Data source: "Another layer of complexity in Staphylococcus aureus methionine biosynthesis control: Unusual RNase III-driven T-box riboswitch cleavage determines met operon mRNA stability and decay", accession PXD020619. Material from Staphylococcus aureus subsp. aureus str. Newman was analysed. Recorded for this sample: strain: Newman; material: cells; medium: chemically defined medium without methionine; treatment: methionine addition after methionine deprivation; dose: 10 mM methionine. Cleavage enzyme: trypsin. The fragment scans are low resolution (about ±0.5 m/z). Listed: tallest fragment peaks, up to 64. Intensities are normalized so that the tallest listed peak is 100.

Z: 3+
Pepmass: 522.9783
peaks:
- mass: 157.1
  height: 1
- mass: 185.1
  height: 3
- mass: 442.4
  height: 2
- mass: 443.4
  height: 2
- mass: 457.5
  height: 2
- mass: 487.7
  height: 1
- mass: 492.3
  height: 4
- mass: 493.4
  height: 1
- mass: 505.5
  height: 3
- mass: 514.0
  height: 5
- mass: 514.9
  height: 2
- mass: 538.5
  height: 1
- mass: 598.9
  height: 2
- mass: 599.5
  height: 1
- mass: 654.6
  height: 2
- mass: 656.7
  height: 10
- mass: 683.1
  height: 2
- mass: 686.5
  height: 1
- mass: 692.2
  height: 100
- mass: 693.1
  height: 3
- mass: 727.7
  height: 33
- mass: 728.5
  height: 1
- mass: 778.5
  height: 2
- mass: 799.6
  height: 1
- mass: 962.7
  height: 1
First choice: IAADTDRGLLVPVVK
Match confidence: 99%
Lower-ranked matches: none in contention
Chemical formula: C70H123N19O21
Theoretical neutral mass: 1565.9141 Da
Error: -0.7 ppm
Intensity explained: 83%
Protein match: Dihydrolipoyllysine-residue acetyltransferase component of pyruvate dehydrogenase complex (pdhC, Q59821)
Position in protein: 296-310
Neutral mass: 1565.913 Da
Residues the ladder does not order: T5-L10, V11-K15
Assignments: b2+ = 185.1, b10++ = 514.0, y11++ = 598.9, y12++ = 656.7, y13-H2O++ = 683.1, y13++ = 692.2, y14++ = 727.7